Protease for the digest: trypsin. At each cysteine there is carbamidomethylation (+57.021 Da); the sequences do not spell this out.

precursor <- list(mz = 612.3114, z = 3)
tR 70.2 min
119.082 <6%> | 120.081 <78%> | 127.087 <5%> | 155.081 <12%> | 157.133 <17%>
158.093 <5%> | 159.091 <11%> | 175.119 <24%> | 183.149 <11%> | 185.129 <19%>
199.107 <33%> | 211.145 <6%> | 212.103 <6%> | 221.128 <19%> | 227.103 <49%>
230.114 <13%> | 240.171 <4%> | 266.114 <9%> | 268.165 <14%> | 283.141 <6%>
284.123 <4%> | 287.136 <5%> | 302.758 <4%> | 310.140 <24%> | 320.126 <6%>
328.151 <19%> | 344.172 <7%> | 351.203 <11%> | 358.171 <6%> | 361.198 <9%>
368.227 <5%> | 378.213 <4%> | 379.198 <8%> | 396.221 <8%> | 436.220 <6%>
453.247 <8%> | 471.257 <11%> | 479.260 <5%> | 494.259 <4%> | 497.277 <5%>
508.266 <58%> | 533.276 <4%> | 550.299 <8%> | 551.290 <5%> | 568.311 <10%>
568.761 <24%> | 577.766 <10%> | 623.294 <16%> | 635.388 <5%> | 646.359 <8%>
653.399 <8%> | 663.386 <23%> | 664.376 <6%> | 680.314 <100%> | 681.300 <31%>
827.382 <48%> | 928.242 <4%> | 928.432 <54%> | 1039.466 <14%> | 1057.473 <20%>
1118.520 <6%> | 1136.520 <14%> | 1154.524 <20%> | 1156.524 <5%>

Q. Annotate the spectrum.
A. {"175.119": "y1", "361.198": "y2", "508.266": "y3", "623.294": "y4", "680.314": "y5", "827.382": "y6", "928.432": "y7", "1057.473": "y8", "1154.524": "y9", "577.766": "y9^2", "185.129": "b2", "471.257": "b5", "568.311": "b6", "158.093": "y1-NH3", "344.172": "y2-NH3", "1039.466": "y8-H2O", "1136.520": "y9-H2O", "568.761": "y9-H2O^2", "268.165": "b3-H2O", "396.221": "b4-H2O", "453.247": "b5-H2O", "550.299": "b6-H2O", "663.386": "b7-H2O", "157.133": "a2", "127.087": "int(GP-CO)", "155.081": "int(GP)", "183.149": "int(PL-CO)", "199.107": "int(PE-CO)", "211.145": "int(PL)", "212.103": "int(TQ-H2O)", "227.103": "int(PE)", "230.114": "int(TQ)", "283.141": "int(QGP)", "287.136": "int(TQG)", "310.140": "int(PET-H2O)", "320.126": "int(FGD)", "328.151": "int(PET)", "358.171": "int(ATQG)", "120.081": "immonium F", "159.091": "immonium W"}

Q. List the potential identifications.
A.
- IATQGPLPETFGDFWR | 99%